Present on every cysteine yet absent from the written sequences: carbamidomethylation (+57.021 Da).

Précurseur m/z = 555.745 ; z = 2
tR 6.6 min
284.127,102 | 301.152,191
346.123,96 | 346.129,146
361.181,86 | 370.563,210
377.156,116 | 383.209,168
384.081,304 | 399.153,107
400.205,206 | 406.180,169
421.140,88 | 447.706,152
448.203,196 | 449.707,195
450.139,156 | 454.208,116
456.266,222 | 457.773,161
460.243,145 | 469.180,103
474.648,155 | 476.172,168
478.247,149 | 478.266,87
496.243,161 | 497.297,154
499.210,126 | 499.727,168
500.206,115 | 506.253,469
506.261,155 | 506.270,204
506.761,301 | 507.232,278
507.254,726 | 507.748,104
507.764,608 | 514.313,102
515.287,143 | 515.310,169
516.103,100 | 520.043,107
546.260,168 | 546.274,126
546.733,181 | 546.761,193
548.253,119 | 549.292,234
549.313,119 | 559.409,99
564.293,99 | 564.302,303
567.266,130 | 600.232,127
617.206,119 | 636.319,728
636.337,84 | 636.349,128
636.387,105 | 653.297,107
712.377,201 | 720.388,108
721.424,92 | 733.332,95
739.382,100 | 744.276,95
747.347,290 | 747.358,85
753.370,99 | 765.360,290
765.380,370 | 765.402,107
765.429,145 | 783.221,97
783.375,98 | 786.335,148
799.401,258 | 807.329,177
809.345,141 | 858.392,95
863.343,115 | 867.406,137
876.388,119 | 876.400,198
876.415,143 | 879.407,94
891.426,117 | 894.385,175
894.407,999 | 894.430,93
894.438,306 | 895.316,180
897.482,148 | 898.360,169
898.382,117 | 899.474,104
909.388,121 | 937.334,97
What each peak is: y8 at 894.407; y6 at 636.319; y7 at 765.360; y7-H2O at 747.347; y5 at 549.292; y8-H2O at 876.400; p-H2O++ at 546.733; y8++ at 447.706; y4 at 478.247; y4-H2O at 460.243; b3 at 346.123; b7-H2O at 744.276
Peptide: SEEESAETTK - almost certain, 99%
Chemical formula: C43H71N11O23
Bonds covered: 5 of 9
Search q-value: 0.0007
Source protein: ATP-dependent RNA helicase DDX18 (DDX18, Q9NVP1)
Protein's organism: Homo sapiens
Neutral mass: 1109.475 Da
Residues whose order the peaks leave open: S1-E2, E7-K10

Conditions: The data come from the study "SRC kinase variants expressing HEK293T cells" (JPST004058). Species sampled: Homo sapiens. Conditions of this sample: strain: HEK293T; material: cell lysate; extract: TiO2 phosphopeptide enrichment. The proteins were cleaved with trypsin.